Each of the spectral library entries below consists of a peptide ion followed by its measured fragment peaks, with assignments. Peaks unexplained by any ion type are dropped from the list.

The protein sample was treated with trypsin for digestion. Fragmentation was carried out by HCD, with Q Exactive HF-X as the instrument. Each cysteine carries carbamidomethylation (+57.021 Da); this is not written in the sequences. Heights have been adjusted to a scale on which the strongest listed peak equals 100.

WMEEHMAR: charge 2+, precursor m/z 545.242
102.06 42 immonium E
110.07 13 immonium H
112.09 15 immonium R-NH3
157.11 43 y_1-H2O
159.09 87 immonium W
175.12 25 y_1
246.16 11 y_2
290.14 37 a_2
377.20 28 y_3
452.20 12 y_7²⁺
514.26 37 y_4
536.73 100 precursor-NH3²⁺
643.31 33 y_5
772.35 95 y_6
903.39 59 y_7
P(correct): 99%

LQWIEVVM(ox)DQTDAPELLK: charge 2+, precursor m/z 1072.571
147.11 17 y_1
159.09 18 immonium W
225.13 10 b_2-NH3
242.15 100 b_2
260.20 15 y_2
342.21 13 int. IEV
373.29 11 y_3
411.21 9 b_3-NH3
428.24 83 b_3
429.22 29 int. WIE
484.32 12 y_4-H2O
528.29 16 int. WIEV
541.33 20 b_4
557.28 11 int. QWIE
599.38 67 y_5
769.44 17 b_6
785.45 13 y_7
886.50 18 y_8
1014.56 12 y_9
1129.59 29 y_10
1212.62 16 y_11-CH4SO
1276.63 37 y_11
1311.70 20 y_12-CH4SO
1375.70 44 y_12
1410.77 9 y_13-CH4SO
1474.76 23 y_13
1539.81 11 y_14-CH4SO
1603.81 30 y_14
1716.88 11 y_15
P(correct): 99%

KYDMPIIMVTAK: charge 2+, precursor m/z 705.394
101.11 6 a_1
104.05 8 immonium M
129.10 100 y_1-H2O
130.09 9 y_1-NH3
136.08 12 immonium Y
147.12 21 y_1
200.14 10 y_2-H2O
201.13 8 y_2-NH3
218.15 15 y_2
292.17 9 b_2
319.20 20 y_3
324.23 7 int. PII
389.19 6 b_3-H2O
407.20 14 b_3
418.27 9 y_4
455.28 7 int. MPII
538.24 11 b_4
549.32 12 y_5
554.35 7 int. PIIMV
696.87 8 precursor-NH3²⁺
748.38 7 b_6
861.47 12 b_7
872.54 42 y_8
992.51 8 b_8
1003.59 12 y_9
1091.58 6 b_9
1118.61 24 y_10
1281.68 20 y_11
P(correct): 99%

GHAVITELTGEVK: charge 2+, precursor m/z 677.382
110.07 6 immonium H
129.10 19 y_1-H2O
130.09 13 y_1-NH3
147.11 31 y_1
167.10 21 a_2
195.09 100 b_2
246.18 13 y_2
248.12 9 b_3-H2O
266.13 84 b_3
337.20 10 a_4
365.20 35 b_4
432.25 10 y_4
478.29 12 b_5
533.30 10 y_5
646.39 7 y_6
668.86 14 precursor-NH3²⁺
775.43 6 y_7
876.48 26 y_8
989.57 33 y_9
1088.64 23 y_10
1159.67 32 y_11
P(correct): 99%